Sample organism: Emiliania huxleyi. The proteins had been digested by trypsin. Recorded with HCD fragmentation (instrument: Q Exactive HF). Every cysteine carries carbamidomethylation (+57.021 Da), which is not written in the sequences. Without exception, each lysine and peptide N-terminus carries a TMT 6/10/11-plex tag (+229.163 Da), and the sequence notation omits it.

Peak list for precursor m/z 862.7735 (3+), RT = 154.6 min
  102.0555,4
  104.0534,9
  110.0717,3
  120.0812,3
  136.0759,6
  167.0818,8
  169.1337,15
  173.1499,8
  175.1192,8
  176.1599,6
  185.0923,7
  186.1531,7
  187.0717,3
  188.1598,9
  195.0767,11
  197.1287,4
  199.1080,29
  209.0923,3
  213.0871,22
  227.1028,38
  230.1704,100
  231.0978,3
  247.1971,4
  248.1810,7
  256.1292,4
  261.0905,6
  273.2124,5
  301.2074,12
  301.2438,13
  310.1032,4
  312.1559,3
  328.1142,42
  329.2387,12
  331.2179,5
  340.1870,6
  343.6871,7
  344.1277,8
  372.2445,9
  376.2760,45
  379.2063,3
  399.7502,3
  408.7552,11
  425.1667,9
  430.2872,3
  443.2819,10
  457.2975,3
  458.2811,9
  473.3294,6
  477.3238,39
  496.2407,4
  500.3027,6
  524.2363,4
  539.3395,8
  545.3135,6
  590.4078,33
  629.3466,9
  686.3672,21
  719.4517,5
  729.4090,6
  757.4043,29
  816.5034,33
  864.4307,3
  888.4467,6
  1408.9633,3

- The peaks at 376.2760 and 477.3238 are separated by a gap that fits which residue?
  The distance between the peaks is 101.0478, which fits the residue mass of threonine (T), 101.0477.

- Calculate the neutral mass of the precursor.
  2585.299 Da = 3 × (m/z − 1.00728).

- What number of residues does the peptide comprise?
  21 residues in total.

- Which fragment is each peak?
  376.2760 -> y1 +K | 477.3238 -> y2 +T | 590.4078 -> y3 +I | 719.4517 -> y4 +E | 816.5034 -> y5 +P | 408.7552 -> y5++ | 301.2074 -> b1 +A | 372.2445 -> b2 +A | 443.2819 -> b3 +A | 500.3027 -> b4 +G | 629.3466 -> b5 +E | 686.3672 -> b6 +G | 757.4043 -> b7 +A | 888.4467 -> b8 +M | 399.7502 -> y5-H2O++ | 273.2124 -> a1 | 729.4090 -> a7 | 312.1559 -> internal DPV | 328.1142 -> internal PDD | 340.1870 -> internal PEI | 425.1667 -> internal PDDP | 524.2363 -> internal PDDPV | 102.0555 -> immonium E | 104.0534 -> immonium M | 230.1704 -> cleaved tag

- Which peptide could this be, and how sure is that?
  AAAGEGAMETEPDDPVPEITK [almost certain]

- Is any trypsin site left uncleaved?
  None present.

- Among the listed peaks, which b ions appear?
  b1, b2, b3, b4, b5, b6, b7 and b8.